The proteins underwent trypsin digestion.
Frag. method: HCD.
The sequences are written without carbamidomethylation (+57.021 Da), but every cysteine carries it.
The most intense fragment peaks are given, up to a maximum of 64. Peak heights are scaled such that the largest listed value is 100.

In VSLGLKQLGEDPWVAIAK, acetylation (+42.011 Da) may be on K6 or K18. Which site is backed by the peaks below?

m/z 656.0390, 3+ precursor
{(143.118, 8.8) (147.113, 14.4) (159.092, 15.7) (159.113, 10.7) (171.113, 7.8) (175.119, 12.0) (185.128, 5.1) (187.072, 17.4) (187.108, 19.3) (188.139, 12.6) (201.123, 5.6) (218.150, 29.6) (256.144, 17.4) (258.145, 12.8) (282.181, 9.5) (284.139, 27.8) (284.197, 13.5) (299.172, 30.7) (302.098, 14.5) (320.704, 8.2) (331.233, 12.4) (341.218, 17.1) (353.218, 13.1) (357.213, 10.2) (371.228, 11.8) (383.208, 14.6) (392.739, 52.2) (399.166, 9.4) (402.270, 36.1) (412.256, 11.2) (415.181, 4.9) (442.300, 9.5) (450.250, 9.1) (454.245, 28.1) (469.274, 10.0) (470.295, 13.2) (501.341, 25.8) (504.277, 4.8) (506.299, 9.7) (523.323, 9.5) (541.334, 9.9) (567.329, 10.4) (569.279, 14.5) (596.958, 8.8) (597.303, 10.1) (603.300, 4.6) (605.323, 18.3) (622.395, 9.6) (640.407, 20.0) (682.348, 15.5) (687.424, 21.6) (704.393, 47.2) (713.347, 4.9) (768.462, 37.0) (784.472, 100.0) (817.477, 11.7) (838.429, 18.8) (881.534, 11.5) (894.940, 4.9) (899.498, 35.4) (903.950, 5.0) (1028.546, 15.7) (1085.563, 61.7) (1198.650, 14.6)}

K6 fits y(7)++ at 392.739, y(7) at 784.472 and y(10) at 1085.563; the alternative, K18, fails to. The peptide is VSLGLK[+42.0106]QLGEDPWVAIAK; the site is K6.

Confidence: 0.90
Annotation: 784.47 y(7) | 1085.56 y(10) | 392.74 y(7)++ | 768.46 b(7) | 402.27 y(4) | 899.50 y(8) | 299.17 internal K[+42.0106]Q | 218.15 y(2) | 454.25 internal PWVA | 284.14 internal PW | 501.34 y(5) | 687.42 y(6) | 640.41 b(6) | 187.11 b(2) | 187.07 internal GE | 256.14 internal PW-CO | 341.22 internal GLK[+42.0106] | 159.09 immonium W | 1028.55 y(9) | 383.21 internal PWV | 1198.65 y(11) | 302.10 internal GED | 147.11 y(1) | 284.20 internal LK[+42.0106] | 470.30 b(5) | 258.15 internal SLG | 331.23 y(3) | 371.23 internal SLGL | 881.53 b(8) | 412.26 internal LK[+42.0106]Q | 159.11 a(2) | 567.33 internal PWVAI | 357.21 b(4) | 469.27 internal GLK[+42.0106]Q | 622.40 b(6)-H2O | 282.18 b(3)-H2O | 442.30 a(5) | 399.17 internal DPW | 450.25 y(8)++ | 143.12 immonium K(ac) | 320.70 b(6)++ | 171.11 internal LG | 201.12 y(2)-NH3 | 185.13 internal AI | 415.18 internal LGED